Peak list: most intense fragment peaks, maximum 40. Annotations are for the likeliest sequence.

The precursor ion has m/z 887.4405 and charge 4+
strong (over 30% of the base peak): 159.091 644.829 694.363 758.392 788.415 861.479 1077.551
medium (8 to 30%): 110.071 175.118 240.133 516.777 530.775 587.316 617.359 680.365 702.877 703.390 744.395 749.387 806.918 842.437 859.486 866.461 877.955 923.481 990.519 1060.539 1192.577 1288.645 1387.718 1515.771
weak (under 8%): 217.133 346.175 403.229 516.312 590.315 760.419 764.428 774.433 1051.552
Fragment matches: 175.118 y1 | 403.229 y3 | 516.312 y4 | 617.359 y5 | 764.428 y6 | 861.479 y7 | 990.519 y8 | 1077.551 y9 | 1192.577 y10 | 590.315 b3 | 866.461 b5 | 923.481 b6 | 1060.539 b7 | 530.775 b7^2+ | 587.316 b8^2+ | 1288.645 b9 | 644.829 b9^2+ | 1387.718 b10 | 694.363 b10^2+ | 1515.771 b11 | 758.392 b11^2+ | 806.918 b12^2+ | 842.437 b13^2+ | 877.955 b14^2+ | 749.387 b11-18^2+ | 240.133 int. PAA | 346.175 int. PFT | 110.071 imm H | 159.091 imm W
Rank 1: (+229.16)-TVC(+57.02)IYGHLDVQPAALEDGWDSEPFTLVER
Confidence: very high, 99%
Competing matches: none found
PTMs: a TMT 6/10/11-plex tag on the N-terminus and carbamidomethylation on C3
Elemental formula: C156[13C]4H241N38[15N]O50S
Calculated mass: 3545.7340 Da
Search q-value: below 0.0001
From protein: Cytosolic non-specific dipeptidase (CNDP2, A0ABI7X4T6)
Taxon: Felis catus
Precursor neutral mass: 3545.733 Da
Order not shown by the fragments: T1-C3, I4-Y5, L15-W19, V27-E28

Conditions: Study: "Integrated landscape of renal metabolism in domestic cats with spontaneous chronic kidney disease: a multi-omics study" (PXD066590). The sample material stems from Felis catus. Sample conditions: material: kidney cortex. Protease for the digest: trypsin. Mass spectrometer: Orbitrap Fusion Lumos.